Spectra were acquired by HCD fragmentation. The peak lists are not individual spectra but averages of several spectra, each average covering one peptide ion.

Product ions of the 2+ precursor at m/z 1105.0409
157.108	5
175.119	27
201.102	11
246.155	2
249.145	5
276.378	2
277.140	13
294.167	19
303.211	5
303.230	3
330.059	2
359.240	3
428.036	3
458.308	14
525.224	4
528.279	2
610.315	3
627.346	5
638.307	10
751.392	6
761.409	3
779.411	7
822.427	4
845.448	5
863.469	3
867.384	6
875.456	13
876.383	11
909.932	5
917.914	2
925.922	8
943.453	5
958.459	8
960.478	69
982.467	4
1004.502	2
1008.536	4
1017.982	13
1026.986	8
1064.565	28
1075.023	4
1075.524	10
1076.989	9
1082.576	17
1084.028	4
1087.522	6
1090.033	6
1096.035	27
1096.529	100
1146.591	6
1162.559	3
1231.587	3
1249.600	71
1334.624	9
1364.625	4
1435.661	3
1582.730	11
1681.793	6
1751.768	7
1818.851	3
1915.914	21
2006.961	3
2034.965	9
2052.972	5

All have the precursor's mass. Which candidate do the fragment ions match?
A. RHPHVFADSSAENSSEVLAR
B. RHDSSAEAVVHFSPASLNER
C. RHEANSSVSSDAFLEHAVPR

Choice A, RHPHVFADSSAENSSEVLAR.

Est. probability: 0.99
Identified fragments: y1-H2O (157.108) | y1 (175.119) | y2 (246.155) | b2-NH3 (277.140) | b2 (294.167) | y3 (359.240) | y4 (458.308) | b4 (528.279) | b5-NH3 (610.315) | b5 (627.346) | y7 (761.409) | b7 (845.448) | b16-H2O(2+) (867.384) | y8 (875.456) | b16(2+) (876.383) | y17(2+) (909.932) | b17(2+) (925.922) | b8-NH3 (943.453) | y18(2+) (958.459) | b8 (960.478) | b18(2+) (982.467) | y9 (1004.502) | b19(2+) (1017.982) | y19(2+) (1026.986) | precursor-H2O(2+) (1096.035) | precursor-NH3(2+) (1096.529) | y11 (1162.559) | y12-H2O (1231.587) | y12 (1249.600) | b12 (1334.624) | y13 (1364.625) | y14 (1435.661) | y15 (1582.730) | y16 (1681.793) | b16 (1751.768) | y17 (1818.851) | y18 (1915.914) | a19 (2006.961) | b19 (2034.965) | y19 (2052.972)